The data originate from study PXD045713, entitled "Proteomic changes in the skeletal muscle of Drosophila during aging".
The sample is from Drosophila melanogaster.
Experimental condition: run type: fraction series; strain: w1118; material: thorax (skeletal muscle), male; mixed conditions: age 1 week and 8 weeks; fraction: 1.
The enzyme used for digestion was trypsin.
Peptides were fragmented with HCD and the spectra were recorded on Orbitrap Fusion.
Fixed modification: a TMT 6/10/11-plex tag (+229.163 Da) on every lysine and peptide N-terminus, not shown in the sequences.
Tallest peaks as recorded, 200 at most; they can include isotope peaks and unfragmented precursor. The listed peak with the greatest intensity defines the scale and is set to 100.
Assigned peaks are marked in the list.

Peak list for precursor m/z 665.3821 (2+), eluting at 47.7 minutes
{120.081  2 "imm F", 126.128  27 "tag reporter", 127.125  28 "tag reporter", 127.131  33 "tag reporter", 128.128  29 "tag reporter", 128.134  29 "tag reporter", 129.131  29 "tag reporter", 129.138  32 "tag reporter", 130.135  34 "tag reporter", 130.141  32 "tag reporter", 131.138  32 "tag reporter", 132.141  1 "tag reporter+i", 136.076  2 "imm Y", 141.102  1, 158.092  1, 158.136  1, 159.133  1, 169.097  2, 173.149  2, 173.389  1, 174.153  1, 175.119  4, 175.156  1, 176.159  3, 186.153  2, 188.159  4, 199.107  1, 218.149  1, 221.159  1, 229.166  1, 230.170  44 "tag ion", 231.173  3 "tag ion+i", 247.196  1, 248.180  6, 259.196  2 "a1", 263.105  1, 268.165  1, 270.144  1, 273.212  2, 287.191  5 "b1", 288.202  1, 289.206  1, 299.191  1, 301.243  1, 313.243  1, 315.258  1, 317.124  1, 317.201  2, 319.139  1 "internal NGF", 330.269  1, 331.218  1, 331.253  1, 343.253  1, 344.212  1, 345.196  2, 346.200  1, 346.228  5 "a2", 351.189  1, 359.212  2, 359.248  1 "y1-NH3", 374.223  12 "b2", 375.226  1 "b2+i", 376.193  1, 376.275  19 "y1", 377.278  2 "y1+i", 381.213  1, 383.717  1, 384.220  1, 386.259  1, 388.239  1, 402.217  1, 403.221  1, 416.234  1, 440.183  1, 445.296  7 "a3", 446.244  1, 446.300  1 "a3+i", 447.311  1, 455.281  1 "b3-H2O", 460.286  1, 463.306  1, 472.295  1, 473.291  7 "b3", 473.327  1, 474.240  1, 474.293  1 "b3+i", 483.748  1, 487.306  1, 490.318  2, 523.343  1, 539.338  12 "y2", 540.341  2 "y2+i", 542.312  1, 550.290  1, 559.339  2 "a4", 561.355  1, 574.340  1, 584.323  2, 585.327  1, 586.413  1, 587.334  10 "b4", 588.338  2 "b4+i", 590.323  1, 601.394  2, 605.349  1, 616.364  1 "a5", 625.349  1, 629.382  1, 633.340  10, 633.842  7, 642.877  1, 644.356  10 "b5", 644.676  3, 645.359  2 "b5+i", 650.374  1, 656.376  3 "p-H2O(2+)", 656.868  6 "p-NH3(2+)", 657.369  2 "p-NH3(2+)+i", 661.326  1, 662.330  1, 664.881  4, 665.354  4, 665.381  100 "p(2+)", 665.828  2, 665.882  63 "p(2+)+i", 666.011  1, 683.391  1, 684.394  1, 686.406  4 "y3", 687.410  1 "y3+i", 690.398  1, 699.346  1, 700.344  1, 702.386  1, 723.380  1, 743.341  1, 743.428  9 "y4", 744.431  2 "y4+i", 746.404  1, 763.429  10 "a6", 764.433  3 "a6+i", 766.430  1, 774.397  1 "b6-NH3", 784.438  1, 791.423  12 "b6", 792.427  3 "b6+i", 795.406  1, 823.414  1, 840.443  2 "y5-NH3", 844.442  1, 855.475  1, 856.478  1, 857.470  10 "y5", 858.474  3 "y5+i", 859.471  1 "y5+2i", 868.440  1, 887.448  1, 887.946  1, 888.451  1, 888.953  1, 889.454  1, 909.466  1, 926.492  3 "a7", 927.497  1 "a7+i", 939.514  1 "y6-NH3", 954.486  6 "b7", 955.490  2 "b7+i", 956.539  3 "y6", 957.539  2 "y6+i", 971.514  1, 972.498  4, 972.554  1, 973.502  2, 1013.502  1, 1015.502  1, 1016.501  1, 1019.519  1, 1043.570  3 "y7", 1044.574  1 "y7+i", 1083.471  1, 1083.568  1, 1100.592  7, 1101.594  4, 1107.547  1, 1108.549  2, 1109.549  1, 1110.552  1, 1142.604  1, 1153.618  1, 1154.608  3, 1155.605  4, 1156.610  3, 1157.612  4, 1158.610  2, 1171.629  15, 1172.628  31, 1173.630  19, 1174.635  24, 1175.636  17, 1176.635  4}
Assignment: GSVNGFYK
Probability correct: 0.99
PTMs: only the fixed ones
Calculated mass: 1328.7494 Da
Precursor mass error: +0.2 ppm
Intensity explained: 71%
Source protein: Alpha-L-iduronidase (Idua, Q9VKJ8)
Protein positions: 607-614
Taxon: Drosophila melanogaster
Stretches of unproven order: none